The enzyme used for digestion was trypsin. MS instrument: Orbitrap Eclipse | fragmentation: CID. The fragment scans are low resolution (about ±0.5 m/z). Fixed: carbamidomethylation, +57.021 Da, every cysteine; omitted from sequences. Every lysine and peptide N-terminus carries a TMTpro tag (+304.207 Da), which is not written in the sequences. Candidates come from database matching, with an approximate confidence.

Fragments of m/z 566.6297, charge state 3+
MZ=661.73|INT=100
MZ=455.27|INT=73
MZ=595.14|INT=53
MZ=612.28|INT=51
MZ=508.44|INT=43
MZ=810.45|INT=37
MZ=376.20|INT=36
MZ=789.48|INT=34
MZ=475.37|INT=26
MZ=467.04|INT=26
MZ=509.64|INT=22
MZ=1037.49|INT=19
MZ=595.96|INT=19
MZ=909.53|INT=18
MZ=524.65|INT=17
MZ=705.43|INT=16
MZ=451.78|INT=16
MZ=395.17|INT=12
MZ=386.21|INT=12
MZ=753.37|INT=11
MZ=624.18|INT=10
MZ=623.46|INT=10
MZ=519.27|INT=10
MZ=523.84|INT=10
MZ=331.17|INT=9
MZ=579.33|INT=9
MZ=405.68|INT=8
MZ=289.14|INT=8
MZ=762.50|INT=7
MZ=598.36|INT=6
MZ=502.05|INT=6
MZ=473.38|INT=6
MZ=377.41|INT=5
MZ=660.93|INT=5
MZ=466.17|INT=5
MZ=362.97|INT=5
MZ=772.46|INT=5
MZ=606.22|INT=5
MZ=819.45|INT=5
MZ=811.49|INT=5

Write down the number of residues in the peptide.
Number of residues: 11.

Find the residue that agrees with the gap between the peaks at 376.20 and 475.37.
Difference 99.17, in line with valine (V) (residue mass 99.07).

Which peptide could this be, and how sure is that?
- DWFGVQWVSNR: confident

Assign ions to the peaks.
y2	289.14
y5++	331.17
y3	376.20
y6-H2O++	386.21
y6++	395.17
b5++	455.27
y8++	473.38
y4	475.37
b6++	519.27
b2	606.22
b7++	612.28
b8++	661.73
b9++	705.43
b3 or b10-H2O++	753.37
b10++	762.50
y6-NH3	772.46
y6	789.48
b4	810.45
b4 13C	811.49
b5	909.53
b6	1037.49

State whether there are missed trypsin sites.
Count: 0.

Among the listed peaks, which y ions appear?
y2, y3, y4, y5, y6 and y8.